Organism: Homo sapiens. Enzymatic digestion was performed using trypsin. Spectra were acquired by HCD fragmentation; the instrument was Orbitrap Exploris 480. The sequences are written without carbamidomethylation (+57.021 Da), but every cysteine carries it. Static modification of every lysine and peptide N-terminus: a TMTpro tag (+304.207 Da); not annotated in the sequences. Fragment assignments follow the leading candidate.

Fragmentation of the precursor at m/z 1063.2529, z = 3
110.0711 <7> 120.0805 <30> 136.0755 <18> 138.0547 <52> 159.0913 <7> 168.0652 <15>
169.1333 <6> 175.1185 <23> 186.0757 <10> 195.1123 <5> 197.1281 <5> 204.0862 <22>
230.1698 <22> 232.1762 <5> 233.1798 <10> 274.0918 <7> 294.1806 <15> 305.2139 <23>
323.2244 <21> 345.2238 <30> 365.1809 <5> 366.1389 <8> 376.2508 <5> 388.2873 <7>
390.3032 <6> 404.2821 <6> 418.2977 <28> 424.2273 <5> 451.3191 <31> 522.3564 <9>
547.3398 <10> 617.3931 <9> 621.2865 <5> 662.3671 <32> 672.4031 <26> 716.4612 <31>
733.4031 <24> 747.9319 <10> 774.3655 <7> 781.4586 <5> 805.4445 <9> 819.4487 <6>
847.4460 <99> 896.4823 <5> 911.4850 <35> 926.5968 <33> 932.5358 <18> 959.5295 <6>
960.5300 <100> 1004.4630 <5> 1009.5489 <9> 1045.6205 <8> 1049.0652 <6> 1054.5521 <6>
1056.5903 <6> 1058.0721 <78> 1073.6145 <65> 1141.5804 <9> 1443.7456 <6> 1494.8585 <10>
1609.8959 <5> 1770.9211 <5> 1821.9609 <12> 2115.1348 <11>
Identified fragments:
* 175.1185 = y1
* 345.2238 = y3
* 672.4031 = y6
* 1494.8585 = y10
* 747.9319 = y10++
* 1609.8959 = y11
* 805.4445 = y11++
* 1821.9609 = y13
* 911.4850 = y13++
* 1009.5489 = y15++
* 2115.1348 = y16
* 1058.0721 = y16++
* 418.2977 = b1
* 547.3398 = b2
* 662.3671 = b3
* 733.4031 = b4
* 847.4460 = b5
* 960.5300 = b6
* 1073.6145 = b7
* 1049.0652 = y16-H2O++
* 1056.5903 = b7-NH3
* 390.3032 = a1
* 819.4487 = a5
* 932.5358 = a6
* 1045.6205 = a7
* 169.1333 = internal PV-CO
* 195.1123 = internal PP
* 197.1281 = internal PV
* 294.1806 = internal PPV
* 621.2865 = internal PPVPDD
* 120.0805 = F immonium
* 305.2139 = whole tag
Peptide matches: {"IEDANLIPPVPDDKFQDLVDAVR": "99%"}
Molecular formula: C131[13C]14H233N31[15N]4O44
Precursor mass error: -1.7 ppm
Intensity explained: 65%
Backbone bonds with an ion: 14 of 22
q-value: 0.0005
Protein: Thrombospondin-1 (THBS1, P07996)
Protein positions: 61-83
Protein's organism: Homo sapiens
Measured neutral mass: 3186.737 Da
Order not fixed by the main ion series: P9-V10, P11-D12, K14-D17, L18-D20, A21-V22